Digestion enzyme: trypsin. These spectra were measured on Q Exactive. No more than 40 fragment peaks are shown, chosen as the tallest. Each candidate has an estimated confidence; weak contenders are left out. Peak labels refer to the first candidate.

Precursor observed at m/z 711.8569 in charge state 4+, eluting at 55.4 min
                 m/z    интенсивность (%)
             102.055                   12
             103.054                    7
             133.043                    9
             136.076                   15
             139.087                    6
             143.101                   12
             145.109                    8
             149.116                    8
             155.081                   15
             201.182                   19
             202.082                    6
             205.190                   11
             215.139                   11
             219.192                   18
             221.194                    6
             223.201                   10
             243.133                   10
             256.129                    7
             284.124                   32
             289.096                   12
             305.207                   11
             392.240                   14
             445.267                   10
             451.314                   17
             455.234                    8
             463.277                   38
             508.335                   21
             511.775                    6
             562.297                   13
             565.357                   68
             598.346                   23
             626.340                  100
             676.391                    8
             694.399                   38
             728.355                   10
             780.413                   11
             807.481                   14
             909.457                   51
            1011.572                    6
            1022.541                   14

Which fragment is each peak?
y1 +K[iTRAQ8plex] at 451.314; y2 +G at 508.335; y3 +G at 565.357; y4 +E at 694.399; y5 +L at 807.481; y7 +GF at 1011.572; b1 +[iTRAQ8plex]-S at 392.240; b2 +A at 463.277; b3 +Y at 626.340; b5 +PG at 780.413; b6 +E at 909.457; b7 +I at 1022.541; y4-H2O at 676.391; b2-H2O at 445.267; a3 at 598.346; internal-PG at 155.081; internal-SN at 202.082; internal-IT at 215.139; internal-EI at 243.133; internal-PGE at 284.124; internal-C[Carbamidomethyl]AG at 289.096; imm(E) at 102.055; imm(C(cam)) at 133.043; imm(Y) at 136.076

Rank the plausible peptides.
* [iTRAQ8plex]-SAYPGEITSNMFC[Carbamidomethyl]AGFLEGGK[iTRAQ8plex], near certain

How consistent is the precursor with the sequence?
The error is -3.5 ppm relative to the theoretical m/z of 711.8594.

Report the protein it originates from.
trypsin (A0A219KP13), residues 166 to 186.